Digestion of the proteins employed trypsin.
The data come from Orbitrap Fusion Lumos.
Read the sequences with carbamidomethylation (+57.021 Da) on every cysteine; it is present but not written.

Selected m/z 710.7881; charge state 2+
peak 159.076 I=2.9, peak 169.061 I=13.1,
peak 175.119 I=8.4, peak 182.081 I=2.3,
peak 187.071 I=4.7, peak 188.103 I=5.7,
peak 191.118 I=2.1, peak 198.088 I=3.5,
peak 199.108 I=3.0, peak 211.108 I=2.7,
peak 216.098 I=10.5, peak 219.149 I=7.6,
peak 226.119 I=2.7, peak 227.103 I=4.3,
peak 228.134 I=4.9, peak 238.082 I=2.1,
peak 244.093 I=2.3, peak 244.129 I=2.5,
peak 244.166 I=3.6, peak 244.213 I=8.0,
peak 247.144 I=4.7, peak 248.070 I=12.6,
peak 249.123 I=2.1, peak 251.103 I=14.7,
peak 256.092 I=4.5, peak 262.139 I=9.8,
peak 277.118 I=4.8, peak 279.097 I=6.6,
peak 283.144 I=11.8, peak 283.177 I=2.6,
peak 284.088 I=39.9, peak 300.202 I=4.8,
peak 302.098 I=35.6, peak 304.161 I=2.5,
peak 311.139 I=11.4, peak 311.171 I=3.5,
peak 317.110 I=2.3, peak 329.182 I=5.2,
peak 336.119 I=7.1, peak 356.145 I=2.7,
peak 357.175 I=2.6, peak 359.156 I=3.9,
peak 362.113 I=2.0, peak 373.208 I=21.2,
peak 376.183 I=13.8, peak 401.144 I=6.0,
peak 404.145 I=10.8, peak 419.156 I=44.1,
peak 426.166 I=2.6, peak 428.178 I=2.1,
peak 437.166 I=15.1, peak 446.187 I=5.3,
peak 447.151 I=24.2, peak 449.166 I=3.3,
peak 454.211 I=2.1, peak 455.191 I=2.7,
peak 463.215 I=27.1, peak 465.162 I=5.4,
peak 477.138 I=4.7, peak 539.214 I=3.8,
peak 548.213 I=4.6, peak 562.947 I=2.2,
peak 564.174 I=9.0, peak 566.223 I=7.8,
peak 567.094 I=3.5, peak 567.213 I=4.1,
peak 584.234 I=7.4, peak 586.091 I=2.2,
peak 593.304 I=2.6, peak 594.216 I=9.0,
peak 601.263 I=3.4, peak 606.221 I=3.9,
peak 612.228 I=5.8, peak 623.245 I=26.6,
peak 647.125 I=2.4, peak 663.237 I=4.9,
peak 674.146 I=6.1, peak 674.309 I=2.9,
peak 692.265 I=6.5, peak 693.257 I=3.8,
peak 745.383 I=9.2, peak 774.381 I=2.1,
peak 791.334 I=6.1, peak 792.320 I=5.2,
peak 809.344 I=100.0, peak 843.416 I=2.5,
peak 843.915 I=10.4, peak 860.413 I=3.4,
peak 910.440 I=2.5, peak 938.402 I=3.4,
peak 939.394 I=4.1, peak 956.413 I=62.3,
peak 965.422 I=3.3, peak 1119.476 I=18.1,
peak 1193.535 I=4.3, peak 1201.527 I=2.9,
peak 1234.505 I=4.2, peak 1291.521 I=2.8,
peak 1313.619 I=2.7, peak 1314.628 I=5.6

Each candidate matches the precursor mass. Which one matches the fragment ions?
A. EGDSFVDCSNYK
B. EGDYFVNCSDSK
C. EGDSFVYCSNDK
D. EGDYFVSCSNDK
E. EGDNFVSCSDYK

D fits best.

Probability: 0.99
Annotation:
ion	m/z
a2	159.076
b2-H2O	169.061
b2	187.071
internal FV-CO	219.149
y2-H2O	244.129
internal FV	247.144
internal SC	248.070
internal DY-CO	251.103
y2	262.139
internal DY	279.097
internal YF-CO	283.144
b3-H2O	284.088
b3	302.098
internal YF	311.139
internal SND	317.110
internal GDY	336.119
y3-NH3	359.156
internal CSN	362.113
y3	376.183
internal DYF	426.166
a4	437.166
y4-NH3	446.187
b4-H2O	447.151
y4	463.215
b4	465.162
internal CSND	477.138
a5	584.234
b5-H2O	594.216
y5-NH3	606.221
b5	612.228
y5	623.245
y6-H2O	692.265
y7-H2O	791.334
y7-NH3	792.320
y7	809.344
y8-H2O	938.402
y8-NH3	939.394
y8	956.413
y9	1119.476
y10	1234.505
y11	1291.521